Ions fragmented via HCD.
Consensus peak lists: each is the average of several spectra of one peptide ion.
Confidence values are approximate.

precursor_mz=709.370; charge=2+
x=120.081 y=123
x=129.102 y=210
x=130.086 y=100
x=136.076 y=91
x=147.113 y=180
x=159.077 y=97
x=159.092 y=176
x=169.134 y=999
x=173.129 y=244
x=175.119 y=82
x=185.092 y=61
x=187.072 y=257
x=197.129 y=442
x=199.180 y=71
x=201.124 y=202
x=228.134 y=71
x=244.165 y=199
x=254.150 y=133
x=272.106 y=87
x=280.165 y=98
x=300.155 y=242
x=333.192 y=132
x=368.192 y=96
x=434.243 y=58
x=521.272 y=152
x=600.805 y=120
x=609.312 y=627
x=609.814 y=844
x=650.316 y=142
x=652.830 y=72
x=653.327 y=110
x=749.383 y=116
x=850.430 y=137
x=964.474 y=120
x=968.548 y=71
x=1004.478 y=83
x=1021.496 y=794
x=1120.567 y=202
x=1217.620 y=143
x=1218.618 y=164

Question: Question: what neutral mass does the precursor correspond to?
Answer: By the relation M = (m/z − 1.00728) × 2, M is 1416.725 Da.

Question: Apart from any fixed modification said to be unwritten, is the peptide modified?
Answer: No modifications to list.

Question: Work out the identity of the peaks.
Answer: 129.102 y1-H2O, 130.086 y1-NH3, 147.113 y1, 159.092 imm(W), 169.134 internal PV-CO, 173.129 a2, 185.092 internal SP, 197.129 internal PV, 201.124 b2, 254.150 internal PVG, 280.165 b3-H2O, 333.192 y2, 368.192 internal PVGN, 434.243 y3, 521.272 y4, 600.805 y11-NH3^2+, 609.312 y11^2+, 609.814 y11^2+ iso1, 650.316 y5, 652.830 y12^2+, 653.327 y12^2+ iso1, 749.383 y6, 850.430 y7, 964.474 y8, 1004.478 y9-NH3, 1021.496 y9, 1120.567 y10, 1217.620 y11, 1218.618 y11 iso1

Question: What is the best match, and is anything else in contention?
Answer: LSPVGNTVESTWK (0.99)